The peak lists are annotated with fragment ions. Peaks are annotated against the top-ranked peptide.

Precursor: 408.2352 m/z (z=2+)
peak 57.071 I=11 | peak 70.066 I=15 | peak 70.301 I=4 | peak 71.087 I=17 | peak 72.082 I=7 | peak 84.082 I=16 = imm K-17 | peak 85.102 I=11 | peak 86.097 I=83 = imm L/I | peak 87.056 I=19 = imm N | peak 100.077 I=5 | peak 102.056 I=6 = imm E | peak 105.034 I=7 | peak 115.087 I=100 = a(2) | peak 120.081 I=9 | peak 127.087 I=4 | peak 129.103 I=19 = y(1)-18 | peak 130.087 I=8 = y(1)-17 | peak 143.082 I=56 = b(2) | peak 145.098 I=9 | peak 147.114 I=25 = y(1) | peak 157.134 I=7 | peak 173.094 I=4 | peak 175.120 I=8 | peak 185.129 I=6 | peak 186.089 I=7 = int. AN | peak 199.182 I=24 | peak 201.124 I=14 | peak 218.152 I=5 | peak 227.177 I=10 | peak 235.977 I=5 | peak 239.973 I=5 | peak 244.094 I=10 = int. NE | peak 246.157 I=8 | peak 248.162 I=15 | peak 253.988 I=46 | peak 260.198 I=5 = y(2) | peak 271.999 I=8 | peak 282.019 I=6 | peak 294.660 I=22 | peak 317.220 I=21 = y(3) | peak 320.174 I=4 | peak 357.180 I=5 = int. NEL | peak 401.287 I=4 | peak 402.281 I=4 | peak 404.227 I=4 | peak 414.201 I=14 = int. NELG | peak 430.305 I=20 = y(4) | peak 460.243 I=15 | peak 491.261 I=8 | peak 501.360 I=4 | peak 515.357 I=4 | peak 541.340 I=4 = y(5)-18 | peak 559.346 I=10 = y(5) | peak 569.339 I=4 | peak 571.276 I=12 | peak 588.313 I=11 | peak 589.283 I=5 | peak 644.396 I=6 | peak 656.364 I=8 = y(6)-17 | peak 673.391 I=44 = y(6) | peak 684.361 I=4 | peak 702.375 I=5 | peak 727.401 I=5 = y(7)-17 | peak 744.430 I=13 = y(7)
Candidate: AANELGLK (confidence 50%); alternatively AANELGIK (confidence 50%)

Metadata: The peptides result from digestion with trypsin. Measurements were performed with Q Exactive as the instrument.